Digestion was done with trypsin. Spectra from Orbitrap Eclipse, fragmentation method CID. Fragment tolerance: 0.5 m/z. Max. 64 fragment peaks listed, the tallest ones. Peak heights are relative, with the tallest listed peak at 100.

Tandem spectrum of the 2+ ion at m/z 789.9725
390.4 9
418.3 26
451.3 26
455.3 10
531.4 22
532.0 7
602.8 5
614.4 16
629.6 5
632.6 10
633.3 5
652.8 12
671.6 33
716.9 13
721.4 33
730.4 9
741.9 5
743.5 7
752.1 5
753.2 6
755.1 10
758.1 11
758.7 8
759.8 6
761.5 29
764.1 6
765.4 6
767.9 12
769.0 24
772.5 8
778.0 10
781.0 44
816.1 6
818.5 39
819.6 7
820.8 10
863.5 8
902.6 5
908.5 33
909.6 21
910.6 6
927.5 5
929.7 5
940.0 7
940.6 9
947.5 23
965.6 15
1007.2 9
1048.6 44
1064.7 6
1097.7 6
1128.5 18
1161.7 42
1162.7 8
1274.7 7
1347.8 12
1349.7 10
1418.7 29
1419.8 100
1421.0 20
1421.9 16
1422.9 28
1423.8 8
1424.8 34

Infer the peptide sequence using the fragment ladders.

The precursor sits at m/z 789.9725 with charge 2+, so the neutral mass is 1577.930 Da.

y series, C-terminal end first, starting from the mass of water plus a proton (19.018):
y1 451.3: +432.3 = K(+304.21)
y3 671.6: +220.3 = perhaps G + Y (order unknown)
y4 818.5: +146.9 = F
y5 947.5: +129.0 = E
y6 1048.6: +101.1 = T
y7 1161.7: +113.1 = L/I
Remainder from the last y ion to MH+: 417.2 = L/I with the terminal +304.21

Start at 1.007 (a proton) and follow the b series from the N-terminus:
b1 418.3: +417.3 = L/I with the terminal +304.21
b2 531.4: +113.1 = L/I
b3 632.6: +101.2 = T
b4 761.5: +128.9 = E
b5 908.5: +147.0 = F
b6 965.6: +57.1 = G
b7 1128.5: +162.9 = Y
Whole peptide (MH+, less water) minus the last b ion: 432.4 = K(+304.21)

The peptide that matches is [+304.2071]-LLTEFGYK[+304.2071], with a calculated mass of 1577.931 Da. Note that the steps do not separate L from I.

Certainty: almost certain, 99%
Peak labels: 390.4 (a1+), 418.3 (b1+), 451.3 (y1+), 531.4 (b2+), 614.4 (y2+ or b3-H2O+), 632.6 (b3+), 671.6 (y3+), 743.5 (b4-H2O+), 761.5 (b4+), 781.0 (p-H2O++), 818.5 (y4+), 819.6 (y4+ M+1), 908.5 (b5+), 909.6 (b5+ M+1), 947.5 (y5+), 965.6 (b6+), 1048.6 (y6+), 1128.5 (b7+), 1161.7 (y7+), 1162.7 (y7+ M+1)